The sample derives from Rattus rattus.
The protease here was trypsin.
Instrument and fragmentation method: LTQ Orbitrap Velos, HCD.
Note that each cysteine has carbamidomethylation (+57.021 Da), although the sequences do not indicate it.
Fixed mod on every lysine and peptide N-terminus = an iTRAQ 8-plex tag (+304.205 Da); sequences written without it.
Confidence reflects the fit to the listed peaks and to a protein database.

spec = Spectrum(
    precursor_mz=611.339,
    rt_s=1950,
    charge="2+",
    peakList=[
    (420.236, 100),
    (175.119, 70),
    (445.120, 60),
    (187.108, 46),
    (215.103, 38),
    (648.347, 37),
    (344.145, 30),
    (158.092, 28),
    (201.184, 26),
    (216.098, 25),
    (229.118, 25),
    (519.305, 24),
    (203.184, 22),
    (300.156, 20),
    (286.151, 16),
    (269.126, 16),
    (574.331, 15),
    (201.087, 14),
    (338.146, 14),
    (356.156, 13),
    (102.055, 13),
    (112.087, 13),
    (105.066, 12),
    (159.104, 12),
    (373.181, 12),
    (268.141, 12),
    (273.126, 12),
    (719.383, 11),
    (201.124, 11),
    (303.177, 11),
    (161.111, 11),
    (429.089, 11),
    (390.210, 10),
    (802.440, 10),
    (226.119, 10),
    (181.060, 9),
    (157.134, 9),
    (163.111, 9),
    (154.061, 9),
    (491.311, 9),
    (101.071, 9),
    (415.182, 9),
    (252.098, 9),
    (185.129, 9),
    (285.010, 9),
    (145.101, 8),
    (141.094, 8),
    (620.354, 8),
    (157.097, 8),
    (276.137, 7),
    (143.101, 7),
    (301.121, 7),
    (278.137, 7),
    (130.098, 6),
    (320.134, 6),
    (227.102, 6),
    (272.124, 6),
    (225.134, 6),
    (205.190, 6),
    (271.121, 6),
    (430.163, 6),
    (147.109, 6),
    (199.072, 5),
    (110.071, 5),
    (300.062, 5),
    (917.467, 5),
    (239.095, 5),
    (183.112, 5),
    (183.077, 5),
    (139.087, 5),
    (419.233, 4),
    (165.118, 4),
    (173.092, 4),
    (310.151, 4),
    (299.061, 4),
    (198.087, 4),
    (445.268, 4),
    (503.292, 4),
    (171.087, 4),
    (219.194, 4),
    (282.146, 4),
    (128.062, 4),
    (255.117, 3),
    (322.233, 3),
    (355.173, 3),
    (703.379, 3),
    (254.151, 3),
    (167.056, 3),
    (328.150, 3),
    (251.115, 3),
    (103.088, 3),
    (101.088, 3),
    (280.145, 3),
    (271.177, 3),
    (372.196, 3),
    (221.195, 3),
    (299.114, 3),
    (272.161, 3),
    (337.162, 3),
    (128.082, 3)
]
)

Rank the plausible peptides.
DVEALSQR 0.99

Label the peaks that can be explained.
101.071 (Imm-Q), 102.055 (Imm-E), 112.087 (Imm-R-NH3), 158.092 (y1-NH3), 175.119 (y1), 254.151 (int. ALS-H2O), 272.161 (int. ALS), 282.146 (int. VEA-H2O), 286.151 (y2-NH3), 300.156 (int. VEA), 303.177 (y2), 372.196 (y3-H2O), 373.181 (y3-NH3), 390.210 (y3), 420.236 (b1), 491.311 (a2), 503.292 (y4), 519.305 (b2), 574.331 (y5), 620.354 (a3), 648.347 (b3), 703.379 (y6), 719.383 (b4), 802.440 (y7)

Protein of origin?
Myosin-10 (Myh10, Q9JLT0, Rattus norvegicus), residues 1400 to 1407.

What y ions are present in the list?
y1, y2, y3, y4, y5, y6 and y7.

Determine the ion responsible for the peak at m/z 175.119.
For m/z 175.119, the assignment is y1: the last residue (R), charge 1+.

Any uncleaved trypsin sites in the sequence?
No site was missed.